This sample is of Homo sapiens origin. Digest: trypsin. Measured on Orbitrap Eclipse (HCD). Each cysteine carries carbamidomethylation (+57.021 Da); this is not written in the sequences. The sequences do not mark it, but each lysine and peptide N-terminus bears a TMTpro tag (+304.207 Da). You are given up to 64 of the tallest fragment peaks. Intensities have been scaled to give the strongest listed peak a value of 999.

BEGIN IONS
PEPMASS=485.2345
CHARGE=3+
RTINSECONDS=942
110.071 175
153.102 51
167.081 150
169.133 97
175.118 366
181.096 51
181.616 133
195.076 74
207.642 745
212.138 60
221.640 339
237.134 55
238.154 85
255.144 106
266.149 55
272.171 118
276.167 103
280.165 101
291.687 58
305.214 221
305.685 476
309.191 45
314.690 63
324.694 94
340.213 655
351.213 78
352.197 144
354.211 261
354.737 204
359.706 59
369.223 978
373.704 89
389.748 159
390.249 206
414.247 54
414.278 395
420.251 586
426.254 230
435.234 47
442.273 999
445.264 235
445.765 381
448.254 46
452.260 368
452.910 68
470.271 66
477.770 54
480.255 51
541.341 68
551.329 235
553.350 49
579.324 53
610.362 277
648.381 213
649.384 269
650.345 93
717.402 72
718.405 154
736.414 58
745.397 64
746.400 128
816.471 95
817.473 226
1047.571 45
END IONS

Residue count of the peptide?
Peptide length = 9 residues.

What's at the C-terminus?
Arginine, written R.

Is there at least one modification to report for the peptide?
Yes. Mods: phosphorylation on S3 and phosphorylation on T6.

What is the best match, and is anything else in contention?
  HVS(+79.97)PVT(+79.97)PPR: 99%

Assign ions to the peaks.
175.118 y1
272.171 y2
369.223 y3
442.273 b1
221.640 b1^2
541.341 b2
255.144 y2-17
351.213 y3-18
352.197 y3-17
452.260 y4-98
551.329 y5-98
276.167 y5-98^2
648.381 y6-98
324.694 y6-98^2
610.362 b3-98
305.685 b3-98^2
354.211 b4-98^2
414.278 a1
110.071 imm. H
305.214 intact tag

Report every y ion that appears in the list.
y1, y2 and y3.